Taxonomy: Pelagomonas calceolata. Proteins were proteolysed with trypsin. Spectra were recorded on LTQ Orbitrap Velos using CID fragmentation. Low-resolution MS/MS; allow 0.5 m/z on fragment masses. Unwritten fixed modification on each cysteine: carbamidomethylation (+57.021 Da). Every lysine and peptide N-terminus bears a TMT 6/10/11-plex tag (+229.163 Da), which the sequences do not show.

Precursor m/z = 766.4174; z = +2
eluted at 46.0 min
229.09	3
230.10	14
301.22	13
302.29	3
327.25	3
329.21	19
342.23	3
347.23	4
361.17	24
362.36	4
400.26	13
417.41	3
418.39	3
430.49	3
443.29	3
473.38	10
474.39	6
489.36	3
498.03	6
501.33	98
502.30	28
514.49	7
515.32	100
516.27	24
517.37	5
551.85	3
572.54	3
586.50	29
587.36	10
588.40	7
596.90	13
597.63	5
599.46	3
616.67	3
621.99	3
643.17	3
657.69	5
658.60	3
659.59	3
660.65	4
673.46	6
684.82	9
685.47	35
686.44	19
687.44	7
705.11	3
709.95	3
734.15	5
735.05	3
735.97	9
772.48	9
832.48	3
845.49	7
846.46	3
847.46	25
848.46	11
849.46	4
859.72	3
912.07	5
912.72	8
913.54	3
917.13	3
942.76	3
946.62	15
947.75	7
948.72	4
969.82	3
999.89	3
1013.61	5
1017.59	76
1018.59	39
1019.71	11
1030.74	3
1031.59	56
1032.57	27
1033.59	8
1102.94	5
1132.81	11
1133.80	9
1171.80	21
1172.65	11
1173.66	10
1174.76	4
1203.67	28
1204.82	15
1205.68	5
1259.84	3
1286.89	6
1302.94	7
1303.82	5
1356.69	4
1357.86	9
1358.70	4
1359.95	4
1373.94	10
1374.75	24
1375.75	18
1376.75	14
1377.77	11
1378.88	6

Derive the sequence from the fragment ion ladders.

The precursor appears at m/z 766.4174 with charge 2+; its neutral mass is 1530.820 Da.

In the y series, reading runs from the C-terminus and begins at water plus a proton (19.018):
y(n) 501.33: +482.31 = a gap, left open
y(n) 673.46: +172.13 = maybe A + T, or D + G; order not shown
y(n) 847.46: +174.00 = possibly S + S
y(n) 946.62: +99.16 = V
y(n) 1017.59: +70.97 = A
y(n) 1203.67: +186.08 = maybe W, or A + D, or E + G, or S + V; order not shown
MH+ minus the last y ion: 328.16 = V with the terminal +229.16

b series, read from the N-terminus, beginning at a proton (1.007):
b1 329.21: +328.20 = V with the terminal +229.16
b2 400.26: +71.05 = A
b3 515.32: +115.06 = D
b4 586.50: +71.18 = A
b5 685.47: +98.97 = V
b6 772.48: +87.01 = S
b(n) 1031.59: +259.11 = maybe C(+57.02) + V, or M + Q; order not shown
b(n) 1173.66: +142.07 = possibly A + A
b(n) 1357.86: +184.20 = maybe A + L/I, or P + S; order not shown
Whole peptide (MH+, less water) minus the last b ion: 155.96 = R

The complement of y 673.46 lies 86.89 from b 772.48: S

Combined: VADAVSS<gap 172.13><gap 142.07><gap 184.20>R. These steps give only the mass of each gap.

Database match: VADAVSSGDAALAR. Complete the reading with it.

GD weighs 172.048, for the gap of 172.13.
AA weighs 142.074, for the gap of 142.07.
LA weighs 184.121, for the gap of 184.20.
Peptide mass: 1530.820 Da (calculated).

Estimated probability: 99%
Peak assignments:
501.33 y5
673.46 y7
847.46 y9
946.62 y10
1017.59 y11
1203.67 y13
329.21 b1
400.26 b2
515.32 b3
586.50 b4
685.47 b5
772.48 b6
1031.59 b9
1173.66 b11
1357.86 b13
229.09 y2-NH3
342.23 y3-NH3
599.46 y6-NH3
1013.61 b9-H2O
301.22 a1
502.30 y5 isotope
516.27 b3 isotope
587.36 b4 isotope
686.44 b5 isotope
848.46 y9 isotope
947.75 y10 isotope
1018.59 y11 isotope
1032.57 b9 isotope
1174.76 b11 isotope
1204.82 y13 isotope
1358.70 b13 isotope